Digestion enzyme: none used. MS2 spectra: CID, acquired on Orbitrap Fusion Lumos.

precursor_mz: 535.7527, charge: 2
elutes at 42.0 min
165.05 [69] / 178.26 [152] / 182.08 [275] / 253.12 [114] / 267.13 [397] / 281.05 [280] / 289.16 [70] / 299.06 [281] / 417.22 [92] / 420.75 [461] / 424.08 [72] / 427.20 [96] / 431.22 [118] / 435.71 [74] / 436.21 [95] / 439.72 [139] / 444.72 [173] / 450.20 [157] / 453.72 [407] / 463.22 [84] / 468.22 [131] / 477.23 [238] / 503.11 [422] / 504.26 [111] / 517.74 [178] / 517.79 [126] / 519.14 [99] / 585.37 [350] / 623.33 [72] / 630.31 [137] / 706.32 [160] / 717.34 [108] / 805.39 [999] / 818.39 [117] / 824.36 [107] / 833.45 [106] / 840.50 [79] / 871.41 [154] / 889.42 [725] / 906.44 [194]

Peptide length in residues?
9 residues long.

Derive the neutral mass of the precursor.
First m/z − 1.00728, then × 2: 1069.491 Da.

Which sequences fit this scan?
  VFM(+15.99)HVSTAY: very high

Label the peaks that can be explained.
889.42 (b8); 182.08 (y1); 871.41 (b8-H2O); 630.31 (b5); 818.39 (b7); 253.12 (y2); 717.34 (b6); 824.36 (y7); 436.21 (b8-H2O 2+)

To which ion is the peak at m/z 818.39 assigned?
mz=818.39; ion=b7; description=the first 7 residues (VFMHVST), charge 1+

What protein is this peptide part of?
Fatty acyl-CoA reductase 1 (FAR1, Q8WVX9), residues 147 to 155.

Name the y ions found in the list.
y1, y2 and y7.